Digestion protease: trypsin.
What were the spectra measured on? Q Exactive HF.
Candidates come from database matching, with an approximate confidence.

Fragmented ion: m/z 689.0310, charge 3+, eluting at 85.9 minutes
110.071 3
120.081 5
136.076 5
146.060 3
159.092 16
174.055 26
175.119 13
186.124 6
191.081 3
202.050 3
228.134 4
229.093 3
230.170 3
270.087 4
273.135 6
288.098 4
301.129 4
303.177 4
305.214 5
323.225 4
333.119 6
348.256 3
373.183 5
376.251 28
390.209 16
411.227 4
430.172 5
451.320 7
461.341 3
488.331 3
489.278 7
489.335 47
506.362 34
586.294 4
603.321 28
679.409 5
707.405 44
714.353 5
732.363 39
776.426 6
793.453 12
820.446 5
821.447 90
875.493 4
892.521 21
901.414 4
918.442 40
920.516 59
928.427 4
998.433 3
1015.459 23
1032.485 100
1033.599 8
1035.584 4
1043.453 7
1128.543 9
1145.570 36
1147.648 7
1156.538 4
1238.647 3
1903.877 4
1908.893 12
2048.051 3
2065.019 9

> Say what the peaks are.
175.119 is y1 +R | 303.177 is y2 +Q | 390.209 is y3 +S | 489.278 is y4 +V | 603.321 is y5 +N | 732.363 is y6 +E | 918.442 is y7 +W | 1032.485 is y8 +N | 1145.570 is y9 +I | 376.251 is b1 +[TMTpro]-A | 489.335 is b2 +I | 707.405 is b3 +W[Dioxidation] | 821.447 is b4 +N | 920.516 is b5 +V | 1033.599 is b6 +I | 1147.648 is b7 +N | 373.183 is y3-17 | 586.294 is y5-17 | 714.353 is y6-18 | 901.414 is y7-17 | 1015.459 is y8-17 | 1128.543 is y9-17 | 348.256 is a1 | 461.341 is a2 | 679.409 is a3 | 793.453 is a4 | 892.521 is a5 | 228.134 is int(IN) | 273.135 is int(NW-28) | 301.129 is int(NW) | 333.119 is int(W[Dioxidation]N) | 430.172 is int(NWE) | 159.092 is imm. W | 305.214 is intact tag

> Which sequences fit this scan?
[TMTpro]-AIW[Dioxidation]NVINWENVSQR (0.90)

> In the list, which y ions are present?
y1, y2, y3, y4, y5, y6, y7, y8 and y9.

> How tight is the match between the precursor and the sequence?
The computed m/z is 689.0311; the error is therefore -0.1 ppm.

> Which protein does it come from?
Superoxide dismutase [Mn], mitochondrial (Sod2, P07895), residues 203 to 216.